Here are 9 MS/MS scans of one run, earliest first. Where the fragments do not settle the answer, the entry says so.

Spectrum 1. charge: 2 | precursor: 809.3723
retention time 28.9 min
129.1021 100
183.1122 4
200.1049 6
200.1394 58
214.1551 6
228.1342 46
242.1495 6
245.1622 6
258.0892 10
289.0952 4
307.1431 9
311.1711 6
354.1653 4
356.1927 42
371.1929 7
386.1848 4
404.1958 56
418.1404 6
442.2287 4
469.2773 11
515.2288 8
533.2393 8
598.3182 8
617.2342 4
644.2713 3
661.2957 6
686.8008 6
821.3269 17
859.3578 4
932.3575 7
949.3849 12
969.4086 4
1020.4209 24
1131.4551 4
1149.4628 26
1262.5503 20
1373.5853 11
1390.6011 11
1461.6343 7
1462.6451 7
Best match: (+57.02)-VAQLEAQC(+57.02)QEPC(+57.02)K, probable
Explained peaks:
129.1021 100 [a1]
183.1122 4 [?]
200.1049 6 [?]
200.1394 58 [a2]
214.1551 6 [int. QL-CO]
228.1342 46 [b2]
242.1495 6 [int. QL]
245.1622 6 [?]
258.0892 10 [int. PC(+57.02)]
289.0952 4 [int. QC(+57.02)]
307.1431 9 [y2]
311.1711 6 [?]
354.1653 4 [?]
356.1927 42 [b3]
371.1929 7 [int. QLE]
386.1848 4 [y3-H2O]
404.1958 56 [y3]
418.1404 6 [int. C(+57.02)QE]
442.2287 4 [int. AQLE]
469.2773 11 [b4]
515.2288 8 [y4-H2O]
533.2393 8 [y4]
598.3182 8 [b5]
617.2342 4 [?]
644.2713 3 [y5-NH3]
661.2957 6 [y5]
686.8008 6 [y11-H2O 2+]
821.3269 17 [y6]
859.3578 4 [?]
932.3575 7 [y7-NH3]
949.3849 12 [y7]
969.4086 4 [?]
1020.4209 24 [y8]
1131.4551 4 [y9-H2O]
1149.4628 26 [y9]
1262.5503 20 [y10]
1373.5853 11 [y11-NH3]
1390.6011 11 [y11]
1461.6343 7 [y12]
1462.6451 7 [y12 13C]

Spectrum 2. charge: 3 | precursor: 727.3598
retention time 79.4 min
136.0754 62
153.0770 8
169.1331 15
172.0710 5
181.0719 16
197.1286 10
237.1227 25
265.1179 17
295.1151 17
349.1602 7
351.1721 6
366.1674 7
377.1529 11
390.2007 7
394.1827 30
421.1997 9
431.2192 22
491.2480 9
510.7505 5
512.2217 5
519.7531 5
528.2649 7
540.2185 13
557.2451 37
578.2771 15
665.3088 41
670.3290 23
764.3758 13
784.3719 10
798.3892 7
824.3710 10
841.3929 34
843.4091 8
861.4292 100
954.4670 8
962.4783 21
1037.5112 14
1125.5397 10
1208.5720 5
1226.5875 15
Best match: (+43.01)-HNVYINGITYTPVSSTNEK, probable
Explained peaks:
136.0754 62 [Imm-Y]
153.0770 8 [a1]
169.1331 15 [int. PV-CO]
172.0710 5 [int. NG]
181.0719 16 [b1]
197.1286 10 [int. PV]
237.1227 25 [y4-H2O 2+]
265.1179 17 [int. TY]
295.1151 17 [b2]
349.1602 7 [?]
351.1721 6 [?]
366.1674 7 [int. TYT]
377.1529 11 [b3-NH3]
390.2007 7 [y3]
394.1827 30 [b3]
421.1997 9 [b7 2+]
431.2192 22 [y8 2+]
491.2480 9 [y4]
510.7505 5 [?]
512.2217 5 [?]
519.7531 5 [b9-NH3 2+]
528.2649 7 [b9 2+]
540.2185 13 [b4-NH3]
557.2451 37 [b4]
578.2771 15 [y5]
665.3088 41 [y6]
670.3290 23 [b5]
764.3758 13 [y7]
784.3719 10 [b6]
798.3892 7 [?]
824.3710 10 [b7-NH3]
841.3929 34 [b7]
843.4091 8 [?]
861.4292 100 [y8]
954.4670 8 [?]
962.4783 21 [y9]
1037.5112 14 [b9-H2O]
1125.5397 10 [y10]
1208.5720 5 [y11-H2O]
1226.5875 15 [y11]

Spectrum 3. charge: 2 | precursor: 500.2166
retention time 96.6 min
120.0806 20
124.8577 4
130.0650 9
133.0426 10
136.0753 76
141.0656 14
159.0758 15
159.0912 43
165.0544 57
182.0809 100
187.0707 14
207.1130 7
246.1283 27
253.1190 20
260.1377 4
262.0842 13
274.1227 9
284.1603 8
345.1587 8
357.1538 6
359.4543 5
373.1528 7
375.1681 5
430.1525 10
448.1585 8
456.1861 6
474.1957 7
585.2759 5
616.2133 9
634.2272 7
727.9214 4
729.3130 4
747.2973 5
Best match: GEWTC(+57.02)IAY, confident
Explained peaks:
120.0806 20 [?]
124.8577 4 [?]
130.0650 9 [?]
133.0426 10 [Imm-C(cam)]
136.0753 76 [Imm-Y]
141.0656 14 [?]
159.0758 15 [a2]
159.0912 43 [Imm-W]
165.0544 57 [?]
182.0809 100 [y1]
187.0707 14 [b2]
207.1130 7 [?]
246.1283 27 [int. C(+57.02)I-CO]
253.1190 20 [y2]
260.1377 4 [?]
262.0842 13 [int. TC(+57.02)]
274.1227 9 [int. C(+57.02)I]
284.1603 8 [?]
345.1587 8 [a3]
357.1538 6 [?]
359.4543 5 [?]
373.1528 7 [b3]
375.1681 5 [int. TC(+57.02)I]
430.1525 10 [?]
448.1585 8 [?]
456.1861 6 [b4-H2O]
474.1957 7 [b4]
585.2759 5 [?]
616.2133 9 [b5-H2O]
634.2272 7 [b5]
727.9214 4 [?]
729.3130 4 [?]
747.2973 5 [?]

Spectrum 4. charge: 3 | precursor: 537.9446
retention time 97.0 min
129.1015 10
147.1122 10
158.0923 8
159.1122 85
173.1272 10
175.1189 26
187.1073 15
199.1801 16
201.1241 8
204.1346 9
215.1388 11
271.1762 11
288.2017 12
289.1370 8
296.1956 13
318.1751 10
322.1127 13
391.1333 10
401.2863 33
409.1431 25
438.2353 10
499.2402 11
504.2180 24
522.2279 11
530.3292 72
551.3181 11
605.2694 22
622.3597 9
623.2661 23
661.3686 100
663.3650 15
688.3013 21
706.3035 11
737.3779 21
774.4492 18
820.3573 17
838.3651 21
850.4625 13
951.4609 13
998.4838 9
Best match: D(-18.01)SHSLTTNIMEILR, unlikely / DS(-18.01)HSLTTNIMEILR, unlikely / DSHS(-18.01)LTTNIMEILR, unlikely
Explained peaks under the best match:
129.1015 10 [?]
147.1122 10 [?]
158.0923 8 [y1-NH3]
159.1122 85 [?]
173.1272 10 [int. SL-CO]
175.1189 26 [y1]
187.1073 15 [?]
199.1801 16 [?]
201.1241 8 [int. SL]
204.1346 9 [?]
215.1388 11 [int. LT]
271.1762 11 [y2-NH3]
288.2017 12 [y2]
289.1370 8 [?]
296.1956 13 [?]
318.1751 10 [?]
322.1127 13 [b3]
391.1333 10 [b4-H2O]
401.2863 33 [y3]
409.1431 25 [b4]
438.2353 10 [?]
499.2402 11 [?]
504.2180 24 [b5-H2O]
522.2279 11 [b5]
530.3292 72 [y4]
551.3181 11 [?]
605.2694 22 [b6-H2O]
622.3597 9 [?]
623.2661 23 [b6]
661.3686 100 [y5]
663.3650 15 [?]
688.3013 21 [?]
706.3035 11 [b7-H2O]
737.3779 21 [?]
774.4492 18 [y6]
820.3573 17 [b8-H2O]
838.3651 21 [b8]
850.4625 13 [?]
951.4609 13 [b9]
998.4838 9 [?]

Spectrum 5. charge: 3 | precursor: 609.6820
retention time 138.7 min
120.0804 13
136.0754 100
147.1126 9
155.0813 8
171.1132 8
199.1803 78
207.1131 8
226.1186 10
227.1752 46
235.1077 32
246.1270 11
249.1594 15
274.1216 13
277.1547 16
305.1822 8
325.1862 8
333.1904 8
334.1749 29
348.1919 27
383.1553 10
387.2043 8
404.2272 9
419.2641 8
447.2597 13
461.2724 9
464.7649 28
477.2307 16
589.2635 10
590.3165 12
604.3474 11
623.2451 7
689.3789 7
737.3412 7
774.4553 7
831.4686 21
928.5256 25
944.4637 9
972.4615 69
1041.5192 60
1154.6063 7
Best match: LLIYAVLPT(-18.01)GDVIGDSAK, possible / LLIYAVLPTGD(-18.01)VIGDSAK, unlikely
Explained peaks under the best match:
120.0804 13 [?]
136.0754 100 [Imm-Y]
147.1126 9 [y1]
155.0813 8 [?]
171.1132 8 [int. AV]
199.1803 78 [a2]
207.1131 8 [int. YA-CO]
226.1186 10 [?]
227.1752 46 [b2]
235.1077 32 [int. YA]
246.1270 11 [?]
249.1594 15 [int. IY-CO]
274.1216 13 [?]
277.1547 16 [int. IY]
305.1822 8 [y3]
325.1862 8 [?]
333.1904 8 [?]
334.1749 29 [int. YAV]
348.1919 27 [int. IYA]
383.1553 10 [?]
387.2043 8 [?]
404.2272 9 [?]
419.2641 8 [?]
447.2597 13 [int. IYAV]
461.2724 9 [int. LIYA]
464.7649 28 [?]
477.2307 16 [y5]
589.2635 10 [?]
590.3165 12 [y6]
604.3474 11 [?]
623.2451 7 [?]
689.3789 7 [y7]
737.3412 7 [?]
774.4553 7 [?]
831.4686 21 [?]
928.5256 25 [?]
944.4637 9 [y10]
972.4615 69 [?]
1041.5192 60 [y11]
1154.6063 7 [y12]

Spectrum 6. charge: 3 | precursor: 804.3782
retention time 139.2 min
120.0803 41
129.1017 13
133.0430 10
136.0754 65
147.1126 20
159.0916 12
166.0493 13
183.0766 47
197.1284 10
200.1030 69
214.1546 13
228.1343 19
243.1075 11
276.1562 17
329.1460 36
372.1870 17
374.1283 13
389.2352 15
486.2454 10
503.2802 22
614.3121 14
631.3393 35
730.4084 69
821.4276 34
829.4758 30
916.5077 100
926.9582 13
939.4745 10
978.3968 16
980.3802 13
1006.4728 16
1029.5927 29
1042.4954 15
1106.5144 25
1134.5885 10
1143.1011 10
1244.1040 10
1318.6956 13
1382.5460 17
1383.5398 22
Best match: AQEAC(+57.02)GPLEMDSALSVVQNLEK and a sodium ion in place of a proton (+21.982 Da), position not fixed by the fragments, probable
Explained peaks:
120.0803 41 [?]
129.1017 13 [y1-H2O]
133.0430 10 [Imm-C(cam)]
136.0754 65 [?]
147.1126 20 [y1]
159.0916 12 [?]
166.0493 13 [?]
183.0766 47 [b2-NH3]
197.1284 10 [?]
200.1030 69 [b2]
214.1546 13 [?]
228.1343 19 [int. VQ]
243.1075 11 [int. QN]
276.1562 17 [y2]
329.1460 36 [b3]
372.1870 17 [?]
374.1283 13 [?]
389.2352 15 [y3]
486.2454 10 [?]
503.2802 22 [y4]
614.3121 14 [y5-NH3]
631.3393 35 [y5]
730.4084 69 [y6]
821.4276 34 [?]
829.4758 30 [y7]
916.5077 100 [y8]
926.9582 13 [?]
939.4745 10 [?]
978.3968 16 [b9]
980.3802 13 [?]
1006.4728 16 [y18 2+]
1029.5927 29 [y9]
1042.4954 15 [?]
1106.5144 25 [y20 2+]
1134.5885 10 [?]
1143.1011 10 [?]
1244.1040 10 [?]
1318.6956 13 [?]
1382.5460 17 [?]
1383.5398 22 [?]

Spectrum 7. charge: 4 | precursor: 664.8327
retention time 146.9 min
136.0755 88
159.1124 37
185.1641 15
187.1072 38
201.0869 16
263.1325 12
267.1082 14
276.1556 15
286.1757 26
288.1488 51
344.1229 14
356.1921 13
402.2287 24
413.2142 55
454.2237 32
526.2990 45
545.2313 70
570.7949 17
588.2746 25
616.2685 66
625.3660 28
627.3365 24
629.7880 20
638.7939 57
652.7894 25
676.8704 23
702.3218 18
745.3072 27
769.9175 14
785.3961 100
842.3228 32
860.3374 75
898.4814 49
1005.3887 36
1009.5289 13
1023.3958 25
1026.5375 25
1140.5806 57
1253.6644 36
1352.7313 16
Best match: not identified

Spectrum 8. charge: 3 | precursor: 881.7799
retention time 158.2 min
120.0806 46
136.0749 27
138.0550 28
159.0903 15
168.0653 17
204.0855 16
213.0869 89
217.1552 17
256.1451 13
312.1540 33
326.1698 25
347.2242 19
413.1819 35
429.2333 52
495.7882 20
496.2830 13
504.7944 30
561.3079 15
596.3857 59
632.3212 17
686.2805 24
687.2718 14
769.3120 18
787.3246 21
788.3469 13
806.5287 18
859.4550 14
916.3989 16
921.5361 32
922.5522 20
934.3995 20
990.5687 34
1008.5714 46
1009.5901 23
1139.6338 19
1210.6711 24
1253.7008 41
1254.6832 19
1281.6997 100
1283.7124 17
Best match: RVINLPLDSMAAPWETGDTFPDVV, probable
Explained peaks:
120.0806 46 [b2-NH3 2+]
136.0749 27 [?]
138.0550 28 [?]
159.0903 15 [Imm-W]
168.0653 17 [?]
204.0855 16 [?]
213.0869 89 [int. PD]
217.1552 17 [y2]
256.1451 13 [?]
312.1540 33 [int. PDV]
326.1698 25 [int. PLD]
347.2242 19 [b6 2+]
413.1819 35 [int. PWE]
429.2333 52 [y4]
495.7882 20 [b9-H2O 2+]
496.2830 13 [b9-NH3 2+]
504.7944 30 [b9 2+]
561.3079 15 [b10-H2O 2+]
596.3857 59 [b5]
632.3212 17 [?]
686.2805 24 [int. PWETGD]
687.2718 14 [?]
769.3120 18 [?]
787.3246 21 [?]
788.3469 13 [?]
806.5287 18 [b7]
859.4550 14 [?]
916.3989 16 [?]
921.5361 32 [b8]
922.5522 20 [?]
934.3995 20 [?]
990.5687 34 [b9-H2O]
1008.5714 46 [b9]
1009.5901 23 [?]
1139.6338 19 [b10]
1210.6711 24 [b11]
1253.7008 41 [a12]
1254.6832 19 [?]
1281.6997 100 [b12]
1283.7124 17 [?]

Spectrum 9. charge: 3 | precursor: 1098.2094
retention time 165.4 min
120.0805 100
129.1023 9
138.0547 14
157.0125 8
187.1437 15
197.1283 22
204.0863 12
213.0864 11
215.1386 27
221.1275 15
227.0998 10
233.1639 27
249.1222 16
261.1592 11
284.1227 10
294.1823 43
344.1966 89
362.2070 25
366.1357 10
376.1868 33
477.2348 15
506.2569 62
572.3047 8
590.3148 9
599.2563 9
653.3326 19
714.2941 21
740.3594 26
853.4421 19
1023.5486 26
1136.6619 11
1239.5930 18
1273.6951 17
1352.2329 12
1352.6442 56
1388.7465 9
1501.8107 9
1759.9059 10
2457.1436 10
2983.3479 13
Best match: LTFIDPEGSEVDMVEEIDHIGIISFPDFK, probable
Explained peaks:
120.0805 100 [Imm-F]
129.1023 9 [y1-H2O]
138.0547 14 [?]
157.0125 8 [?]
187.1437 15 [a2]
197.1283 22 [b2-H2O]
204.0863 12 [?]
213.0864 11 [int. DP]
215.1386 27 [b2]
221.1275 15 [int. TF-CO]
227.0998 10 [?]
233.1639 27 [int. FI-CO]
249.1222 16 [int. TF]
261.1592 11 [int. FI]
284.1227 10 [int. PEG]
294.1823 43 [y2]
344.1966 89 [b3-H2O]
362.2070 25 [b3]
366.1357 10 [?]
376.1868 33 [int. FID]
477.2348 15 [int. TFID]
506.2569 62 [y4]
572.3047 8 [b5-H2O]
590.3148 9 [b5]
599.2563 9 [?]
653.3326 19 [y5]
714.2941 21 [?]
740.3594 26 [y6]
853.4421 19 [y7]
1023.5486 26 [y9]
1136.6619 11 [?]
1239.5930 18 [?]
1273.6951 17 [y11]
1352.2329 12 [?]
1352.6442 56 [?]
1388.7465 9 [y12]
1501.8107 9 [y13]
1759.9059 10 [y15]
2457.1436 10 [?]
2983.3479 13 [?]

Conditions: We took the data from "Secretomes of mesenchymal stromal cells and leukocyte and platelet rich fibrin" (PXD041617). The sample comes from Homo sapiens. Conditions of this sample: material: L-PRF conditioned medium; extract: conditioned medium, 3 kDa ultrafiltration. Digest: trypsin. Setup: LTQ Orbitrap Elite, HCD.